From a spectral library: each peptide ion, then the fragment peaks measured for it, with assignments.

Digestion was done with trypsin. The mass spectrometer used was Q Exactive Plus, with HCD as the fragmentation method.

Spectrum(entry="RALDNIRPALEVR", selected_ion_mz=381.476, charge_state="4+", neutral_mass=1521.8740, MZ=[110.071, 112.087, 115.086, 120.080, 128.106, 129.102, 130.086, 136.075, 141.101, 143.117, 147.112, 157.096, 157.133, 158.092, 171.112, 173.091, 173.127, 175.086, 175.118, 183.111, 185.164, 187.144, 201.123, 203.102, 213.159, 215.138, 219.148, 228.144, 242.186, 260.196, 272.170, 274.153, 274.186, 313.234, 315.656, 341.229, 359.239, 372.226, 385.217, 403.228, 409.229, 411.731, 420.244, 420.749, 450.285, 456.253, 460.311, 477.294, 481.780, 482.279, 483.238, 490.290, 495.771, 504.289, 514.810, 516.313, 546.828, 556.296, 570.299, 630.305, 655.370, 663.377, 684.400, 768.436], ab=[11, 8, 9, 100, 8, 69, 44, 24, 7, 14, 37, 9, 11, 10, 8, 6, 39, 9, 46, 8, 17, 9, 17, 9, 7, 7, 13, 17, 8, 15, 13, 16, 46, 11, 6, 15, 6, 15, 17, 41, 6, 9, 16, 16, 9, 15, 9, 6, 16, 17, 6, 43, 15, 36, 8, 22, 14, 21, 11, 10, 14, 15, 6, 14], assignment=["", "imm R-NH3", "", "", "", "", "", "", "", "", "", "", "", "y1-NH3", "", "", "", "", "y1", "", "", "", "", "", "", "", "", "b2", "", "", "", "", "y2", "a3", "", "b3", "", "", "y3-H2O", "y3", "", "b7-NH3(2+)", "b7(2+)", "y7(2+)", "", "b4", "", "y8(2+)", "", "", "", "", "b9-NH3(2+)", "b9(2+)", "", "y4", "", "", "b5", "", "", "", "y6", ""])
Conf.: 99%

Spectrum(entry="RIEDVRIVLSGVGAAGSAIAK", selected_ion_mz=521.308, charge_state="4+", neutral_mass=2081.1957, MZ=[147.112, 148.060, 149.044, 157.132, 166.084, 167.054, 169.051, 171.112, 171.148, 173.127, 175.117, 183.147, 185.127, 197.127, 198.086, 199.179, 200.138, 201.122, 215.137, 218.148, 223.061, 229.117, 237.122, 239.093, 244.164, 251.066, 272.162, 283.047, 287.133, 295.127, 299.060, 301.057, 331.232, 344.975, 346.972, 359.027, 361.023, 415.035, 416.034, 417.032, 491.297, 514.259, 546.322, 559.357, 574.986, 591.353, 605.866, 610.852, 617.358, 619.860, 633.368, 655.398, 655.899, 669.389, 688.396, 697.904, 718.458, 719.435, 719.927, 733.428, 745.416, 746.448, 893.520, 959.498], ab=[19, 13, 11, 12, 7, 23, 7, 8, 9, 7, 9, 6, 7, 14, 7, 6, 6, 9, 7, 18, 7, 6, 8, 9, 7, 13, 20, 7, 7, 9, 70, 100, 7, 7, 15, 7, 17, 7, 9, 32, 8, 25, 46, 6, 7, 8, 11, 8, 40, 82, 8, 18, 20, 14, 7, 54, 7, 15, 11, 24, 20, 22, 6, 7], assignment=["y1", "", "", "", "", "", "", "", "", "", "", "", "", "", "", "", "y2-H2O", "y2-NH3", "", "y2", "", "", "", "", "", "", "", "", "internal AAGS", "", "", "", "y3", "", "", "", "", "", "", "", "b8(2+)", "b4", "y6", "", "", "b10(2+)", "", "b11-H2O(2+)", "y7", "b11(2+)", "", "", "", "b12(2+)", "y8", "b13(2+)", "", "", "", "b14(2+)", "y9", "", "", ""])
Conf.: 99%

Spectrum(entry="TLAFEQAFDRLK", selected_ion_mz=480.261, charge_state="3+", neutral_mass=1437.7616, MZ=[101.071, 102.055, 110.071, 115.086, 120.080, 129.065, 129.102, 130.086, 136.075, 142.122, 143.117, 147.076, 147.112, 157.133, 159.091, 159.112, 166.086, 169.133, 171.112, 173.128, 175.118, 185.128, 185.164, 187.108, 187.143, 191.117, 197.128, 199.179, 201.123, 215.138, 219.111, 227.174, 233.163, 235.107, 240.097, 258.107, 260.196, 261.158, 276.131, 277.117, 416.295, 431.238, 439.197, 486.249, 494.763, 503.766, 531.322, 551.308, 552.295, 577.302, 584.348, 612.818, 678.390, 684.397, 698.386, 707.393, 716.395, 749.427, 771.434, 803.430, 860.449, 861.441, 877.480, 1006.527], ab=[18, 8, 8, 3, 85, 5, 26, 13, 18, 6, 14, 5, 19, 9, 3, 5, 3, 6, 4, 8, 6, 4, 4, 6, 100, 20, 5, 10, 8, 19, 13, 3, 16, 3, 6, 4, 5, 4, 8, 5, 8, 3, 5, 3, 5, 4, 5, 5, 3, 5, 3, 7, 12, 4, 7, 3, 3, 18, 9, 4, 6, 4, 9, 9], assignment=["imm Q", "imm E", "", "", "imm F", "", "y1-H2O", "y1-NH3", "", "", "", "", "y1", "internal LA-CO", "", "", "", "", "", "", "", "internal LA", "", "", "a2", "internal AF-CO", "b2-H2O", "", "", "b2", "internal AF", "", "", "", "internal EQ-H2O", "internal EQ", "y2", "", "", "internal FE", "y3", "", "", "", "y8-H2O(2+)", "y8(2+)", "y4", "", "", "y9(2+)", "", "y10(2+)", "y5", "", "", "", "", "y6", "", "", "", "", "y7", "y8"])
Conf.: 99%

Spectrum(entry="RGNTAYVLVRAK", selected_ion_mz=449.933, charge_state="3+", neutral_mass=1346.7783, MZ=[97.667, 101.071, 102.055, 110.072, 112.087, 115.087, 120.081, 129.102, 130.087, 136.076, 141.102, 147.113, 157.133, 158.092, 159.077, 167.055, 171.113, 173.128, 175.119, 185.129, 185.165, 186.087, 186.123, 187.143, 201.115, 205.097, 218.149, 229.129, 235.143, 239.149, 246.157, 293.705, 296.172, 314.181, 319.139, 345.223, 357.225, 359.239, 361.025, 363.022, 374.250, 385.196, 401.225, 411.207, 429.220, 430.277, 456.231, 458.311, 472.262, 473.320, 500.257, 517.305, 526.811, 557.381, 569.383, 586.403, 635.327, 663.320, 668.446, 685.470, 734.391, 748.354, 762.391, 848.533], ab=[6, 6, 6, 6, 7, 5, 21, 48, 12, 100, 4, 18, 4, 5, 5, 5, 4, 7, 16, 4, 6, 5, 11, 4, 9, 4, 4, 4, 9, 4, 9, 6, 4, 5, 3, 5, 4, 10, 12, 29, 4, 5, 6, 9, 32, 13, 6, 7, 14, 33, 60, 5, 6, 4, 4, 65, 20, 40, 4, 31, 13, 5, 12, 24], assignment=["", "", "", "", "imm R-NH3", "", "", "y1-H2O", "y1-NH3", "imm Y", "", "y1", "", "", "", "", "", "", "", "", "", "", "", "", "", "", "y2", "", "", "", "", "y5(2+)", "", "", "", "", "y3-NH3", "", "", "", "y3", "", "a4", "b4-H2O", "b4", "", "", "", "a5", "y4", "b5", "", "", "", "", "y5", "a6", "b6", "y6-NH3", "y6", "a7", "", "b7", "y7"])
Conf.: 99%

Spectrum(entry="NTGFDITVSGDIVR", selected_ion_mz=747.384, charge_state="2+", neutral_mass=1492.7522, MZ=[110.071, 115.086, 120.080, 127.086, 129.065, 129.101, 130.085, 136.075, 143.080, 143.117, 147.112, 155.080, 157.132, 159.075, 159.090, 169.096, 169.132, 171.075, 171.111, 171.148, 173.090, 173.128, 175.118, 183.148, 185.091, 185.127, 185.163, 187.070, 187.106, 187.143, 188.101, 197.127, 199.143, 200.138, 201.122, 204.133, 213.158, 215.138, 216.096, 226.117, 228.133, 229.116, 235.106, 235.142, 244.164, 249.159, 273.117, 314.169, 387.269, 646.348, 678.346, 730.362, 745.418, 807.383, 846.462, 920.460, 930.479, 959.553, 960.529, 1034.491, 1074.561, 1221.619, 1278.649, 1279.633], ab=[20, 16, 96, 10, 11, 87, 29, 100, 14, 15, 49, 12, 15, 11, 13, 12, 12, 13, 18, 26, 14, 26, 28, 11, 11, 11, 21, 11, 10, 13, 15, 12, 12, 14, 28, 12, 14, 19, 43, 10, 10, 13, 12, 17, 10, 10, 12, 13, 12, 27, 9, 10, 21, 14, 52, 11, 10, 18, 14, 10, 30, 10, 15, 11], assignment=["", "", "imm F", "", "", "", "", "", "", "", "", "", "", "", "", "", "", "", "", "", "", "", "y1", "", "", "", "", "", "", "", "a2", "", "", "", "", "", "", "", "b2", "", "", "", "", "", "", "", "b3", "", "y3", "y6", "", "", "y7", "", "y8", "", "", "y9", "", "", "y10", "", "y12", ""])
Conf.: 99%